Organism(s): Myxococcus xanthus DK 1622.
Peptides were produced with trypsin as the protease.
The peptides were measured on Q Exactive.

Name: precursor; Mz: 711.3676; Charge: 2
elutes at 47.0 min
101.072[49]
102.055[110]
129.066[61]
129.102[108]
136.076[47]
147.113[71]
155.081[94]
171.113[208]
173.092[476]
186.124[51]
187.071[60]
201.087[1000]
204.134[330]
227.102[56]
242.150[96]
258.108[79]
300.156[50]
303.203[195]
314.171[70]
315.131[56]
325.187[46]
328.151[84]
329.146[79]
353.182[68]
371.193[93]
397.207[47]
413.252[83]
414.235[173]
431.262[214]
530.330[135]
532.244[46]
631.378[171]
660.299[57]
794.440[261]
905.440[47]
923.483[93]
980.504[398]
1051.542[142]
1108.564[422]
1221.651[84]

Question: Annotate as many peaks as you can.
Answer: 147.11 y1 +K, 204.13 y2 +G, 303.20 y3 +V, 431.26 y4 +Q, 530.33 y5 +V, 631.38 y6 +T, 794.44 y7 +Y, 923.48 y8 +E, 980.50 y9 +G, 1051.54 y10 +A, 1108.56 y11 +G, 1221.65 y12 +L, 201.09 b2 +AE, 314.17 b3 +L, 371.19 b4 +G, 129.10 y1-H2O, 186.12 y2-H2O, 413.25 y4-H2O, 414.24 y4-NH3, 353.18 b4-H2O, 173.09 a2, 129.07 int. GA, 171.11 int. LG, 187.07 int. GE, 242.15 int. LGA, 258.11 int. AGE, 300.16 int. ELG, 315.13 int. GAGE, 101.07 imm. Q, 102.06 imm. E, 136.08 imm. Y

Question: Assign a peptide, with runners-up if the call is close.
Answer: {"AELGAGEYTVQVGK": "high, 99%"}

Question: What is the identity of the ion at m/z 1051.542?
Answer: The peak at m/z 1051.542 is the ion y10, which here means the last 10 residues (AGEYTVQVGK), charge 1+.